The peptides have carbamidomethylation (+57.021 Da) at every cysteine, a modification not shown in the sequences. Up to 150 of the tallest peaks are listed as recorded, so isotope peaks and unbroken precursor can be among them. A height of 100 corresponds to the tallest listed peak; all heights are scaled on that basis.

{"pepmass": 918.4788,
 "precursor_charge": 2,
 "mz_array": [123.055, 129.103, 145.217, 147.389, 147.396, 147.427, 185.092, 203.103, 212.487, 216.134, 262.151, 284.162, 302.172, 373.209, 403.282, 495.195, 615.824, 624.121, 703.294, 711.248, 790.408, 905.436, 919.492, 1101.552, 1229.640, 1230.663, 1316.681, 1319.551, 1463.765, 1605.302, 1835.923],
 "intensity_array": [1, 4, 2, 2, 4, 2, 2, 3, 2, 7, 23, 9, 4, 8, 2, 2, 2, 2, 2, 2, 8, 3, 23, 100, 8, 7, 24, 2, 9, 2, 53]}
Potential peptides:
1) TTVAFSKPVDQSVVDSR | 99%
Bond coverage: 9 of 16; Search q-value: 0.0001; Neutral mass: 1834.943 Da
Ion assignments: 185.092 b2-H2O, 203.103 b2, 216.134 int SK, 262.151 y2, 284.162 b3-H2O, 302.172 b3, 373.209 b4, 790.408 y7, 905.436 y8, 1101.552 y10, 1229.640 y11, 1316.681 y12, 1463.765 y13

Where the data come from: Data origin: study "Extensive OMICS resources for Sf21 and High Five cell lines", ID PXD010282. The study covers Spodoptera frugiperda and Trichoplusia ni. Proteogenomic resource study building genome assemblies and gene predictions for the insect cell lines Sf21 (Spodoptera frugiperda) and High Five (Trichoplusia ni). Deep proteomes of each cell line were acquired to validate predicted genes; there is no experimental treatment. The sample: strain: High Five; material: cells; extract: tryptic peptides, high pH reversed-phase prefractionated; method: MaxQuant Andromeda peak list, HCD FTMS. Digest: trypsin. Where isotope peaks gave a fragment's charge, it was converted to its singly charged m/z.